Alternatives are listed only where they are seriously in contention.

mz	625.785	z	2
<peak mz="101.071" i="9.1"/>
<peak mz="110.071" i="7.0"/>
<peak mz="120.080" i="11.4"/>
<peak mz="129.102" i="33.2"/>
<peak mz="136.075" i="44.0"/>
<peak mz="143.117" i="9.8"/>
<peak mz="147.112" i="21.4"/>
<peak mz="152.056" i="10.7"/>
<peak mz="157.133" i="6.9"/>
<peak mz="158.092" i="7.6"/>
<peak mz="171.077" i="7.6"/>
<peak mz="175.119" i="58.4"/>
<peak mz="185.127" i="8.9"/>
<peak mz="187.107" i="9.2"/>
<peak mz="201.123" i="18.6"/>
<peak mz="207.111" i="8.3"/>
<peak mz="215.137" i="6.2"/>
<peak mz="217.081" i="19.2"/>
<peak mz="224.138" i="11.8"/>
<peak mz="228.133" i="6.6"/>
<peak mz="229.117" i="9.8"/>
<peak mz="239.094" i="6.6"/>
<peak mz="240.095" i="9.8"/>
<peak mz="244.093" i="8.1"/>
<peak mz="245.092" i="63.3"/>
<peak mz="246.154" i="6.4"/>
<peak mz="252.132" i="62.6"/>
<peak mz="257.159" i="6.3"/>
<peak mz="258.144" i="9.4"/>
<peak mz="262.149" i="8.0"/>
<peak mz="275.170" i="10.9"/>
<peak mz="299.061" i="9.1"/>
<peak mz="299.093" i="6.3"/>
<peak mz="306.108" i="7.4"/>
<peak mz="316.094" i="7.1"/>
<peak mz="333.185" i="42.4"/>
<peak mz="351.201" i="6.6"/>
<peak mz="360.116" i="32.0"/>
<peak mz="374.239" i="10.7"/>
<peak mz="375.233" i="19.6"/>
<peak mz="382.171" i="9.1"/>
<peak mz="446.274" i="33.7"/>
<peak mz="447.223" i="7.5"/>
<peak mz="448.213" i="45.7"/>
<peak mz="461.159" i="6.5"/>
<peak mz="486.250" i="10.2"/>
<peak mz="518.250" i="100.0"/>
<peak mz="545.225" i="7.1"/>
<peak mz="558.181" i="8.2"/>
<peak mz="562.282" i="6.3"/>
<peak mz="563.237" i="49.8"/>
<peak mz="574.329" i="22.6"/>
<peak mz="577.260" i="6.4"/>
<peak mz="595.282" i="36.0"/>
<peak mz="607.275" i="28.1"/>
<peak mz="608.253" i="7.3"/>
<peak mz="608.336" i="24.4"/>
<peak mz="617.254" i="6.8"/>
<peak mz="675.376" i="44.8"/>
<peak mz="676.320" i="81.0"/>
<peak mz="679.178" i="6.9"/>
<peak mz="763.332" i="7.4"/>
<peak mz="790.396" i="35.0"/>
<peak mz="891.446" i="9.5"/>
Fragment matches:
175.119,y1 +R
246.154,y2 +A
333.185,y3 +S
446.274,y4 +I
574.329,y5 +Q
675.376,y6 +T
790.396,y7 +D
891.446,y8 +T
245.092,b2 +FN(-nh3)
360.116,b3 +D
461.159,b4 +T
158.092,y1-NH3
558.181,b5-H2O
101.071,imm Q
120.080,imm F
Candidate: FN(-nh3)DTDTQISAR
Confidence in the match: moderate, 75%
Alternative assignments: none in contention

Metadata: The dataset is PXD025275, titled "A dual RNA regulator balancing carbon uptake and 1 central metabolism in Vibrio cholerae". The sample originates from Vibrio cholerae O1 biovar El Tor str. N16961. The sample: material: cell lysate immunoprecipitate; genotype: wild type with SPA-tagged vcdP over-expression plasmid; treatment: anti-FLAG pull-down; medium: LB; time: mid-log phase. Proteins were digested with trypsin. Fragmentation: HCD; instrument: Q Exactive Plus.